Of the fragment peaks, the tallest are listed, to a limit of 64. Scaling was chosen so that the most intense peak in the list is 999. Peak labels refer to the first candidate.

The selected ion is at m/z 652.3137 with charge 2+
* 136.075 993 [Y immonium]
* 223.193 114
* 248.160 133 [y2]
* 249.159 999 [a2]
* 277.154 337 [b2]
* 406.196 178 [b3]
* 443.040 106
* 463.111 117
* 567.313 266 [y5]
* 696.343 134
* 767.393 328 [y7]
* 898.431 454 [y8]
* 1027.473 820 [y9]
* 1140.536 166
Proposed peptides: {"YLEMAEGYVTK": "99%"}
Modified residues: none; Elemental formula: C59H90N12O19S; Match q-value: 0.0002; From protein: NIF system FeS cluster assembly NifU N-terminal domain-containing protein (CPZ25_016670, A0A4P9CB76); Protein's organism: Eubacterium maltosivorans; Order taken from the database: Y1-L2, A5-E6, G7-V9, T10-K11

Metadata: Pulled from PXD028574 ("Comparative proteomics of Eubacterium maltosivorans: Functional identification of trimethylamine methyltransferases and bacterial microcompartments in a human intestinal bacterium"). Taxon: Eubacterium maltosivorans. Sample details: material: cells; medium: basal medium with 2.5 g/L peptone and 2.5 g/L yeast extract; time: late exponential phase. Cleaved with trypsin. Run on Orbitrap Exploris 480, fragmented with HCD.